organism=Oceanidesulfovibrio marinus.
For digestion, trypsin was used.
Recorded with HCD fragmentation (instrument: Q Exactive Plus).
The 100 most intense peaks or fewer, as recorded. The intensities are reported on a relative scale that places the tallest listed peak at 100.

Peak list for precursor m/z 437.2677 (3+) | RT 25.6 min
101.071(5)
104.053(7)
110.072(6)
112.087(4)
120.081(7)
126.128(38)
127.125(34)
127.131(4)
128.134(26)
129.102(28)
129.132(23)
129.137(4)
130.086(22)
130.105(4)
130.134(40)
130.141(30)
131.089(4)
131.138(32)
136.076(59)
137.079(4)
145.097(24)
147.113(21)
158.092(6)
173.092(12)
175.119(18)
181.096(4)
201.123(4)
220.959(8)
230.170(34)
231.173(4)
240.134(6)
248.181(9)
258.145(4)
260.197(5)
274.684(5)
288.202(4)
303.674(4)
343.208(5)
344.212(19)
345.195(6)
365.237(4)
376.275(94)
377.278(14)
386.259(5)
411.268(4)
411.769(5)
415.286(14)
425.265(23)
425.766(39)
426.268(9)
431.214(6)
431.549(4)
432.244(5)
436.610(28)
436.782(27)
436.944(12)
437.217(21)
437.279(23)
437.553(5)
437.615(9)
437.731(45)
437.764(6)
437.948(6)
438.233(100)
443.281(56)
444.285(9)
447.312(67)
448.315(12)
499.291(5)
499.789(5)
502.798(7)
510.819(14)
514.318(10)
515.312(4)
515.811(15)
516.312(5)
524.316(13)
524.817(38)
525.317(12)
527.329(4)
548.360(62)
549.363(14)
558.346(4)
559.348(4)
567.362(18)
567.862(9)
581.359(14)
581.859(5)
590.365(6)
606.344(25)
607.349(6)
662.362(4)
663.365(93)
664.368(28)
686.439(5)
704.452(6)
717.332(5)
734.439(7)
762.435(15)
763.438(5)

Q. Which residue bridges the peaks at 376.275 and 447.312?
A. The observed gap, 71.037, agrees with the residue mass of alanine (A), 71.037.

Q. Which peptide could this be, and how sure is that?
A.
  (tmt)-NVYGVTAK(tmt) - 99%

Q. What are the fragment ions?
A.
376.275  y1+
447.312  y2+
548.360  y3+
274.684  y3++
704.452  y5+
344.212  b1+
443.281  b2+
606.344  b3+
663.365  b4+
762.435  b5+
686.439  y5-H2O+
415.286  a2+
734.439  a5+
145.097  int(TA-CO)
173.092  int(TA)
201.123  int(VT)
240.134  int(GVT-H2O)
258.145  int(GVT)
136.076  imm(Y)
230.170  intact tag
126.128  reporter
127.125  reporter
127.131  reporter
128.134  reporter
129.132  reporter
129.137  reporter
130.134  reporter
130.141  reporter
131.138  reporter
137.079  imm(Y) 13C
231.173  intact tag 13C
377.278  y1+ 13C
444.285  b2+ 13C
448.315  y2+ 13C
549.363  y3+ 13C
607.349  b3+ 13C
664.368  b4+ 13C
763.438  b5+ 13C

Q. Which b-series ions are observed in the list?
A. b1, b2, b3, b4 and b5.